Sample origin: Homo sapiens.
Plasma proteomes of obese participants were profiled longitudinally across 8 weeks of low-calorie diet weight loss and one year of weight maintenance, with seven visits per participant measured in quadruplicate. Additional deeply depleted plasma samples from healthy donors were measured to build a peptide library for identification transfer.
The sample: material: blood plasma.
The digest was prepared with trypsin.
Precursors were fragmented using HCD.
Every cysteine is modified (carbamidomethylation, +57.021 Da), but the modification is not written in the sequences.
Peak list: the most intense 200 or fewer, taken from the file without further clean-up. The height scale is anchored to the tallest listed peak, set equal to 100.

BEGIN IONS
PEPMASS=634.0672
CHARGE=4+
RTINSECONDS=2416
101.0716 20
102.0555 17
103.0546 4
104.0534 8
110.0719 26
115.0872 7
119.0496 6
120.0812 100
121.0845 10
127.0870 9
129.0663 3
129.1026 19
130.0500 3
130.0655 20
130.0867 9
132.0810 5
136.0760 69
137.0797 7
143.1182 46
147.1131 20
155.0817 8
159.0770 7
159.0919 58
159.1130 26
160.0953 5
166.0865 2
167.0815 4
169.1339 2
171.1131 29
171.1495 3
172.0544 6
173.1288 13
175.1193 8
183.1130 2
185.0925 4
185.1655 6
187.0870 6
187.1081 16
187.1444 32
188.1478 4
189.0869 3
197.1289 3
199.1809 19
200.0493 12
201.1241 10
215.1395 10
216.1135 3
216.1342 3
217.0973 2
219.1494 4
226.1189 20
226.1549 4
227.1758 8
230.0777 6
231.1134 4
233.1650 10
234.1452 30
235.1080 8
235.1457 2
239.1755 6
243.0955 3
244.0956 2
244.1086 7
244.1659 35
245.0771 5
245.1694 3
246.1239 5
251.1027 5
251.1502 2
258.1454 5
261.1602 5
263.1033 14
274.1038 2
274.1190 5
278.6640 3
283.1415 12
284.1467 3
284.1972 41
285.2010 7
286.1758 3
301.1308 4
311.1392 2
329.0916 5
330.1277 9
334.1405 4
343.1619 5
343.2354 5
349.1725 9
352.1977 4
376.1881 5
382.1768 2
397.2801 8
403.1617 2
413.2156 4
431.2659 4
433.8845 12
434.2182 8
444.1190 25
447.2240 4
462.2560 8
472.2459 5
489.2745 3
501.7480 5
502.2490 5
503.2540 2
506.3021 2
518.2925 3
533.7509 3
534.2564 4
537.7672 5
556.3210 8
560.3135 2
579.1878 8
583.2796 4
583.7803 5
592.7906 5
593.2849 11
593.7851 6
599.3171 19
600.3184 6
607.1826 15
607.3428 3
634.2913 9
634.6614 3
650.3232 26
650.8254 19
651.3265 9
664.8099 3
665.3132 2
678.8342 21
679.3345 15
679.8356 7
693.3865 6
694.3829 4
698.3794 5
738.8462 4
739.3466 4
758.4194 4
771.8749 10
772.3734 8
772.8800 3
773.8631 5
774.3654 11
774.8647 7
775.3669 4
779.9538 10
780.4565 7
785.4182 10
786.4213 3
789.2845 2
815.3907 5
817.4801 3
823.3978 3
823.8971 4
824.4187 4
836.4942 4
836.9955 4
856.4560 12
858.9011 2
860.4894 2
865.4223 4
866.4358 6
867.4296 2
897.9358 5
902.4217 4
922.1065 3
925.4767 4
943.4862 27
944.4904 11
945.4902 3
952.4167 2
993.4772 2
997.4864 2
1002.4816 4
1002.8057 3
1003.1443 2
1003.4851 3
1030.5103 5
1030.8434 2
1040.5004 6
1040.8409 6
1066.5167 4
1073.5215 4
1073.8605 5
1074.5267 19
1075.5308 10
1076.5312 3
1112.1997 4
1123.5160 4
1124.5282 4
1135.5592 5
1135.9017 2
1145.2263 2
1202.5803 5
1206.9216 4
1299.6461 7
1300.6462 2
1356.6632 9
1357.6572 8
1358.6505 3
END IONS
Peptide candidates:
- GLLIFDASSSWGPQMSASVHLDSK [0.99]
Modifications: none; Molecular formula: C112H173N29O36S; Source protein: Apolipoprotein B-100 (APOB, P04114); Stretches of unproven order: G1-L2, F5-A7
Matched peaks:
imm Q	101.0716
imm M	104.0534
imm H	110.0719
imm F	120.0812
imm F isotope	121.0845
internal-GP-CO	127.0870
y1-H2O	129.1026
y1-NH3	130.0867
a2	143.1182
y1	147.1131
internal-GP	155.0817
internal-AS	159.0770
imm W	159.0919
internal-SV-CO	159.1130
imm W isotope	160.0953
y3-H2O++	166.0865
b2	171.1131
internal-SV	187.1081
internal-LL-CO	199.1809
internal-WG-CO	216.1135
y2-H2O	216.1342
internal-PQ	226.1189
internal-LL	227.1758
internal-IF-CO	233.1650
y2	234.1452
internal-FD-CO	235.1080
internal-WG	244.1086
internal-SW-CO	246.1239
internal-HL	251.1502
internal-ASV	258.1454
internal-IF	261.1602
internal-FD	263.1033
internal-DAS	274.1038
internal-SW	274.1190
internal-GPQ	283.1415
internal-GPQ isotope	284.1467
b3	284.1972
b3 isotope	285.2010
internal-FDA	334.1405
y3	349.1725
internal-IFD	376.1881
b4	397.2801
y12+++	433.8845
y12+++ isotope	434.2182
internal-IFDA	447.2240
y4	462.2560
y9++	472.2459
internal-LIFD	489.2745
y10++	537.7672
y11-H2O++	592.7906
y11-NH3++	593.2849
y11-NH3++ isotope	593.7851
y5	599.3171
y5 isotope	600.3184
y12++	650.3232
y12++ isotope	650.8254
y12++ 2nd isotope	651.3265
y13++	678.8342
y13++ isotope	679.3345
y13++ 2nd isotope	679.8356
y6	698.3794
y14++	771.8749
y14++ isotope	772.3734
y14++ 2nd isotope	772.8800
y7	785.4182
y7 isotope	786.4213
y15++	815.3907
y8	856.4560
y16++	858.9011
y17++	902.4217
y9-H2O	925.4767
y9	943.4862
y9 isotope	944.4904
y9 2nd isotope	945.4902
y10	1074.5267
y10 isotope	1075.5308
y10 2nd isotope	1076.5312
y11	1202.5803
y12	1299.6461
y12 isotope	1300.6462
y13	1356.6632
y13 isotope	1357.6572
y13 2nd isotope	1358.6505